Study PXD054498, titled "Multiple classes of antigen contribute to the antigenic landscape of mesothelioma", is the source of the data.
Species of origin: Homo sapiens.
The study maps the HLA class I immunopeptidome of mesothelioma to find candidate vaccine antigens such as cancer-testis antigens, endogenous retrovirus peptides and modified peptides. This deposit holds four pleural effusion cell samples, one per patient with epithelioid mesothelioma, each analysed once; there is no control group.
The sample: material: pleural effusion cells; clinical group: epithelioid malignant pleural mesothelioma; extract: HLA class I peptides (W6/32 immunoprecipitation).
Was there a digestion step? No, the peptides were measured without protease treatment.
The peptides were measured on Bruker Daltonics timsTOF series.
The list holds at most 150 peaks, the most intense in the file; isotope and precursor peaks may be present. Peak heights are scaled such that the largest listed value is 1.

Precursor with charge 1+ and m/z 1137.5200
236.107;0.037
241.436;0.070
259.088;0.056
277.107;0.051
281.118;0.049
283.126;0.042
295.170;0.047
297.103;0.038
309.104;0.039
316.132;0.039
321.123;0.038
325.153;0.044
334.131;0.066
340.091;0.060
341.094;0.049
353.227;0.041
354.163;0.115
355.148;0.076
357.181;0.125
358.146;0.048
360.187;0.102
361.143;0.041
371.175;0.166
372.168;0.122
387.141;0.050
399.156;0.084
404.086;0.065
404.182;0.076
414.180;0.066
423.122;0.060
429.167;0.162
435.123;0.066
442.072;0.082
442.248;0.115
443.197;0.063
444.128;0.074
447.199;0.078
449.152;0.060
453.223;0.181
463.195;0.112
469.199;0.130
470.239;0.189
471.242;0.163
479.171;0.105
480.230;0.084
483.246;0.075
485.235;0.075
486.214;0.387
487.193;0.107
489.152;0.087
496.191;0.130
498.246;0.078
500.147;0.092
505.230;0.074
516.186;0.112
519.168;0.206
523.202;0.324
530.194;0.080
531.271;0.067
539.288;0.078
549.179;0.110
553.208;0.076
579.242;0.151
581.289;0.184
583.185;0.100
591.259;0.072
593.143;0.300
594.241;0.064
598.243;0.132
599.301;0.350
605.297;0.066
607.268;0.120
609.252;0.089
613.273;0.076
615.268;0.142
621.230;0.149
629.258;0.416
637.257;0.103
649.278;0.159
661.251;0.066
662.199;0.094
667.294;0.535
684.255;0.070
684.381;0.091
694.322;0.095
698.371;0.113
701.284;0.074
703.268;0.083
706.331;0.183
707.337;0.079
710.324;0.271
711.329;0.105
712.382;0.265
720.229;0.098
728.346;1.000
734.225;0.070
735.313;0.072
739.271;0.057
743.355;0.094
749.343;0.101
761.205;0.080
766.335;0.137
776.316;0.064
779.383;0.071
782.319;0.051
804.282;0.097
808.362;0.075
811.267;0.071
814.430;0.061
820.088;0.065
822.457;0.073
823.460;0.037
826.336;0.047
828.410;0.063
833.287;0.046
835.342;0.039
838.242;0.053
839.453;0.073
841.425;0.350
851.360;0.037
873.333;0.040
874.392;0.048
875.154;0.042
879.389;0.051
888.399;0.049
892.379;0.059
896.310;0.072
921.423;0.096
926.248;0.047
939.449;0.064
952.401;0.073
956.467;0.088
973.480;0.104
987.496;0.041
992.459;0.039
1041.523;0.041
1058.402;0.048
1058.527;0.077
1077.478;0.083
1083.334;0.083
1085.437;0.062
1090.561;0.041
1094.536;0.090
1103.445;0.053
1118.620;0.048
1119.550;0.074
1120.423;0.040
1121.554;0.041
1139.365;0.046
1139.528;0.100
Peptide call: EEIVQEIDY - 0.99
Formula: C50H76N10O20
Precursor mass error: -9.7 ppm
Explained intensity: 28%
Source protein: Major histocompatibility complex class I-related protein 1 (MR1, Q95460)
Precursor neutral mass: 1136.513 Da
Residues whose order the peaks leave open: none
What each peak is:
y2	297.103
y5	667.294
y6	766.335
b2	259.088
b3	372.168
b5	599.301
b6	728.346
b7	841.425
b8	956.467
y5-18	649.278
y6-17	749.343
b4-18	453.223
b5-18	581.289
b6-18	710.324
b8-17	939.449
prec-18	1119.550
VQE internal	357.181
QEID internal	486.214
b6-18 13C	711.329